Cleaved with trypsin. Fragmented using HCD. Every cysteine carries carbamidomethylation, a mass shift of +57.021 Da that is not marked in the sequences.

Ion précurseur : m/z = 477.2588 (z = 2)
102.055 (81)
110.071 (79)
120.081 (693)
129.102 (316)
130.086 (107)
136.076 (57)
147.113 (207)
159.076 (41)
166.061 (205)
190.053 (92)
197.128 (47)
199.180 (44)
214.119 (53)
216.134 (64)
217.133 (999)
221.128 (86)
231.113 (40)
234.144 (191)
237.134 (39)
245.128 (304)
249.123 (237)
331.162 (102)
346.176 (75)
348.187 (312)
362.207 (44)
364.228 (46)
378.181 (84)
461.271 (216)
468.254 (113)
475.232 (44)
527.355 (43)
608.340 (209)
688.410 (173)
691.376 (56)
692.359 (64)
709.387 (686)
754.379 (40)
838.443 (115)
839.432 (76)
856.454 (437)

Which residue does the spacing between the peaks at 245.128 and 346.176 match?
The gap comes to 101.048. The residue that fits is threonine (T), residue mass 101.048.

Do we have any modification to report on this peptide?
Negative.

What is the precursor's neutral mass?
952.503 Da, which is the difference m/z − 1.00728 multiplied by 2.

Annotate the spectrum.
mz,ion
147.11,y1
234.14,y2
348.19,y3
461.27,y4
608.34,y5
709.39,y6
856.45,y7
245.13,b2
346.18,b3
129.10,y1-H2O
130.09,y1-NH3
216.13,y2-H2O
331.16,y3-NH3
691.38,y6-H2O
692.36,y6-NH3
838.44,y7-H2O
839.43,y7-NH3
475.23,b4-H2O
217.13,a2
468.25,precursor-H2O^2
221.13,FT-CO internal
231.11,FT-H2O internal
249.12,FT internal
362.21,TFL internal
120.08,Imm-F

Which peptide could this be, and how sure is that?
PFTFLNSK
Match probability: 0.99

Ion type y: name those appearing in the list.
y1, y2, y3, y4, y5, y6 and y7.

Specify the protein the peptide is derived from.
Myelin-associated oligodendrocyte basic protein (MOBP, Q13875), residues 29 to 36.